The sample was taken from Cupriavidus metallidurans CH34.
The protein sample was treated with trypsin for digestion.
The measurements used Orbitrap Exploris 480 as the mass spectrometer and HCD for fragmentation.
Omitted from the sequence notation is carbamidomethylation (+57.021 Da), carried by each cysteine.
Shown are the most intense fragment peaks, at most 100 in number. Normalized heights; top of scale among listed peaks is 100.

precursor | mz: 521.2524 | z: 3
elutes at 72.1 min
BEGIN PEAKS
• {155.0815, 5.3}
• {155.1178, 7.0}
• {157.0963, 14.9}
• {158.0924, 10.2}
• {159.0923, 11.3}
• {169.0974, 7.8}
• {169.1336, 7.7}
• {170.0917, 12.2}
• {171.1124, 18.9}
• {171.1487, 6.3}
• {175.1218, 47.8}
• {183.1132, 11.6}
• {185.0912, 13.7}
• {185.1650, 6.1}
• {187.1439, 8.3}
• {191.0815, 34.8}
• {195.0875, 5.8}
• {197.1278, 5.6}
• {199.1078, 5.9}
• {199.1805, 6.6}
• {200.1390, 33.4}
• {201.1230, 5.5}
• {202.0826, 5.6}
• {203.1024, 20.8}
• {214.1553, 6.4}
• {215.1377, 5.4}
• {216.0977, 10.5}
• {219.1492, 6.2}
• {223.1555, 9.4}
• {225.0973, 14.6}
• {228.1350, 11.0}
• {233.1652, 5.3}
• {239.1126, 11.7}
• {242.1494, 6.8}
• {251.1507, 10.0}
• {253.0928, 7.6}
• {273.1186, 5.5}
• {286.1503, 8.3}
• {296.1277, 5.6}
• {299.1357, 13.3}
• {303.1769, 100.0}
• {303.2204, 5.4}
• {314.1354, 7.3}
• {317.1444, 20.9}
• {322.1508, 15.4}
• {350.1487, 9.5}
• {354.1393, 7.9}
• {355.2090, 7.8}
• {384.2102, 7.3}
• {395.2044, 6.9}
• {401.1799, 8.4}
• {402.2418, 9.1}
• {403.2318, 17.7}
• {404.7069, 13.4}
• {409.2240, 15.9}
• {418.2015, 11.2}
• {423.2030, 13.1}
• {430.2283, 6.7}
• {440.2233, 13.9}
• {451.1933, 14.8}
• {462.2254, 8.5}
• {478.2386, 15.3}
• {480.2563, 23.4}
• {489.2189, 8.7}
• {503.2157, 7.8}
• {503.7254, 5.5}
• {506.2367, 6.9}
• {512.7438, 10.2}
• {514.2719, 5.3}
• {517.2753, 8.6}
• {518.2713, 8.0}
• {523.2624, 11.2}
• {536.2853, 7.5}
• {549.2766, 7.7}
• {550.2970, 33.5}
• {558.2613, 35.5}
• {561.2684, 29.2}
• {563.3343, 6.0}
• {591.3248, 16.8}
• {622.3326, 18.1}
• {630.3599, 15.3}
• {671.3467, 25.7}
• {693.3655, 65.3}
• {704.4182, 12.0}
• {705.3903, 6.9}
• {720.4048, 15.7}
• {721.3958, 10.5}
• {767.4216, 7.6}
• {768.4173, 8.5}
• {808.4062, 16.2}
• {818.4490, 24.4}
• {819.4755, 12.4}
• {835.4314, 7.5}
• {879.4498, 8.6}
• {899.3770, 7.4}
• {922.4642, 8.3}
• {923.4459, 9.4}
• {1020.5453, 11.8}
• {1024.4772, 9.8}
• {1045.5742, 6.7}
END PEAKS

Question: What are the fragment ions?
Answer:
175.1218,y1 +R
403.2318,y3 +LD
550.2970,y4 +F
720.4048,y6 +GL
835.4314,y7 +D
922.4642,y8 +S
239.1126,b2 +HT
409.2240,b4 +GL
480.2563,b5 +A
899.3770,b9
158.0924,y1-NH3
273.1186,y2-NH3

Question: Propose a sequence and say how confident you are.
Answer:
1) HTGLACSDGLFLDR	0.99

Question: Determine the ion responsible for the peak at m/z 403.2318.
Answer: The ion observed at m/z 403.2318 is y3. It represents the last 3 residues (LDR), charge 1+.

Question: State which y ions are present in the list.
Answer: y1, y3, y4, y6, y7 and y8.

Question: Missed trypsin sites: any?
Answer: None.

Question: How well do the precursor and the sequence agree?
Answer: Referenced to the computed m/z of 521.2524, the error is -0.1 ppm.